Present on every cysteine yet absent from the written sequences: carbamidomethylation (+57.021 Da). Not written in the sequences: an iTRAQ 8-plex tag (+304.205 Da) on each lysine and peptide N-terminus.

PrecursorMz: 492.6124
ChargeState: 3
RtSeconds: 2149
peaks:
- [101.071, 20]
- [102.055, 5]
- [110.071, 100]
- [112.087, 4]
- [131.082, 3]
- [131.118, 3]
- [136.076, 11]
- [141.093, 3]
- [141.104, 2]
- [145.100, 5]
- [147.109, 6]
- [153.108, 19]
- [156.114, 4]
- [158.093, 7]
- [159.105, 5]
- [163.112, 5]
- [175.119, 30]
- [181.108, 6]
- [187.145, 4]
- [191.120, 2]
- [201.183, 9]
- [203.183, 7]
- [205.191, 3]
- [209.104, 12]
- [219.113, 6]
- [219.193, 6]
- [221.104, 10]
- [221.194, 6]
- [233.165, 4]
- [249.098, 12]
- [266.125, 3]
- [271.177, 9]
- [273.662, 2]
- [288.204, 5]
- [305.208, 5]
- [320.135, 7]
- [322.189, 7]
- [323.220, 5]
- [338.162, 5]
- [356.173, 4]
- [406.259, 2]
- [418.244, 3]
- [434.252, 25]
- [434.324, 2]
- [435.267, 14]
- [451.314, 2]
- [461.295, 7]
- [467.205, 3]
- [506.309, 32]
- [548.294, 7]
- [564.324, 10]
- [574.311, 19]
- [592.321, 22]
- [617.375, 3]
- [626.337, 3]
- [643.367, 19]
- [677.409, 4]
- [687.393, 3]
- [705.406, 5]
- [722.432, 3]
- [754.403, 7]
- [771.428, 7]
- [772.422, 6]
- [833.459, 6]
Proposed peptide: EGTLQHAFLR
Probability correct: 0.99
Runners-up: none in contention
Formula: C59[13C]7H106N19[15N]O18 | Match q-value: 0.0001 | Measured neutral mass: 1474.815 Da | Order not shown by the fragments: G2-T3
Ion assignments:
175.119	y1
288.204	y2
435.267	y3
506.309	y4
643.367	y5
322.189	y5 2+
771.428	y6
434.252	b1
592.321	b3
705.406	b4
833.459	b5
158.093	y1-NH3
271.177	y2-NH3
418.244	y3-NH3
626.337	y5-NH3
754.403	y6-NH3
574.311	b3-H2O
687.393	b4-H2O
406.259	a1
564.324	a3
677.409	a4
181.108	int(HA-CO)
209.104	int(HA)
219.113	int(AF)
266.125	int(QH)
356.173	int(HAF)
101.071	immonium Q
102.055	immonium E
110.071	immonium H
112.087	immonium R-NH3

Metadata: Species sampled: Capra hircus. The sample: strain: Anhui white goat; material: ovary; itraq mix: prepubertal and pubertal ovaries. The proteins had been digested by trypsin. Acquired on Q Exactive HF.